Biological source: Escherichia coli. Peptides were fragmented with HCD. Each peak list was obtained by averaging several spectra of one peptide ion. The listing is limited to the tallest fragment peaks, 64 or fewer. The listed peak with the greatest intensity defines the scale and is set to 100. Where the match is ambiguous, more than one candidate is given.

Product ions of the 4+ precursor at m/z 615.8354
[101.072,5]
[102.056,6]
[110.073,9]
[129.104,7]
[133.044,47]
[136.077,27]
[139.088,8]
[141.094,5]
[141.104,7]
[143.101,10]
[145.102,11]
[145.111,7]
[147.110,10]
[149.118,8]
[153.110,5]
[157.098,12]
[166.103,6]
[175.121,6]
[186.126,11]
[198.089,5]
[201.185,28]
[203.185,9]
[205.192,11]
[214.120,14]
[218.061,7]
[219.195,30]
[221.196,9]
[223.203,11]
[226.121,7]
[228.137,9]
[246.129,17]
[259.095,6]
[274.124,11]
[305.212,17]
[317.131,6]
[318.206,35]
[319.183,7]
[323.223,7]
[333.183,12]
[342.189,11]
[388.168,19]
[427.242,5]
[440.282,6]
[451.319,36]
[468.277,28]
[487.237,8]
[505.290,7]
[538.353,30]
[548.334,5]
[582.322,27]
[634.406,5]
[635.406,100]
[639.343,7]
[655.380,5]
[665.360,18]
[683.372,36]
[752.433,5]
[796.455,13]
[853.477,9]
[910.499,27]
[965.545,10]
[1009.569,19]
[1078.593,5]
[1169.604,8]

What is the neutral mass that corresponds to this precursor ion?
Subtract 1.00728 from the m/z and multiply the result by 4: 2459.312 Da.

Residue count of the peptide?
Peptide length = 17 residues.

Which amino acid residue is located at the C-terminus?
Lysine, written K.

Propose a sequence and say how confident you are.
* [iTRAQ8plex]-YNTLGGVC[Carbamidomethyl]LNVGC[Carbamidomethyl]IPSK[iTRAQ8plex]	99%

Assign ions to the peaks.
635.41 y3
133.04 imm. C(cam)
451.32 y1
683.37 b3
318.21 y3^2
538.35 y2
468.28 b1
582.32 b2
910.50 b6
136.08 imm. Y
1009.57 b7
388.17 int C[Carbamidomethyl]LN
665.36 b3-H2O
305.21 tag ion
246.13 int C[Carbamidomethyl]L-CO
214.12 int NV
796.46 b4
157.10 int GV
186.13 int NV-CO
274.12 int C[Carbamidomethyl]L
965.55 y6
228.14 int LN
853.48 b5
487.24 int VC[Carbamidomethyl]LN
1169.60 b8
218.06 int GC[Carbamidomethyl]
129.10 int GV-CO
317.13 int GVC[Carbamidomethyl]
440.28 a1
655.38 a3

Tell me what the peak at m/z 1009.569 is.
At m/z 1009.569 the ion is b7, which denotes the first 7 residues (YNTLGGV), charge 1+.

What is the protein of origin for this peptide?
Dihydrolipoyl dehydrogenase (lpdA, P0A9P0), residues 38 to 54.

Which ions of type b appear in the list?
b1, b2, b3, b4, b5, b6, b7 and b8.

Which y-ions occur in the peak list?
y1, y2, y3 and y6.